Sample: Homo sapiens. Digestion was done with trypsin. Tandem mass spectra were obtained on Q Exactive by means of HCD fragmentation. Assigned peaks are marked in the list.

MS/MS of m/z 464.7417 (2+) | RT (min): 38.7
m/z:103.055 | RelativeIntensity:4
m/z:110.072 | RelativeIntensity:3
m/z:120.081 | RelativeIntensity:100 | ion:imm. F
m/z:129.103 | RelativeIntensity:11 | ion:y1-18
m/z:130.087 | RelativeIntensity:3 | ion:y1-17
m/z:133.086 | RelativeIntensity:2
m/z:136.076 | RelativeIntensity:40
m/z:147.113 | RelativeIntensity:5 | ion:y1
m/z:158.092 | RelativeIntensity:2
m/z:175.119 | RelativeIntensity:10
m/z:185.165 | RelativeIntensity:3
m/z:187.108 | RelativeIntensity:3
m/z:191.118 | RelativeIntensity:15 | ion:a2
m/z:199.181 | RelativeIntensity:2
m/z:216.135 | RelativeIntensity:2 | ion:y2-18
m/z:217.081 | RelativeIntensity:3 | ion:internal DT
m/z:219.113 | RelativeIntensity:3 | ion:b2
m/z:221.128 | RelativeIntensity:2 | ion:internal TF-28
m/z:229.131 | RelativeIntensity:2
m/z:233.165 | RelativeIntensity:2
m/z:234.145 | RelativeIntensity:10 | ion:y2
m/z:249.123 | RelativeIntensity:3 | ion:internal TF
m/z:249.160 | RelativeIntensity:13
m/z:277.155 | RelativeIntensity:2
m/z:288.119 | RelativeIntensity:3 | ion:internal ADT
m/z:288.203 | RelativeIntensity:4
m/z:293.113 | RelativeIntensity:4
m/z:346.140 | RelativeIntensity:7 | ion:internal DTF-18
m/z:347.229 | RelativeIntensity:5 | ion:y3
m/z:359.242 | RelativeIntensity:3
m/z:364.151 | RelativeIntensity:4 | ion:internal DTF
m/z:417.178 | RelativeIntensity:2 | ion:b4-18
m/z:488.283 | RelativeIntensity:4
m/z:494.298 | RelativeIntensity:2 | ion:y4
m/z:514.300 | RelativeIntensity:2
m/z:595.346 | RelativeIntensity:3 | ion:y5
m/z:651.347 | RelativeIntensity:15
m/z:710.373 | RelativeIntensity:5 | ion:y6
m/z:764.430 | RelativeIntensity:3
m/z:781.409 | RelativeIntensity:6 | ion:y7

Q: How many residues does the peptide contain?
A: 8 residues long.

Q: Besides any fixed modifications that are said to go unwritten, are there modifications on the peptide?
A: Nope.

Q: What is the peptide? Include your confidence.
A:
  FADTFLSK [99%]

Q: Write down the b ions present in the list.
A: b2.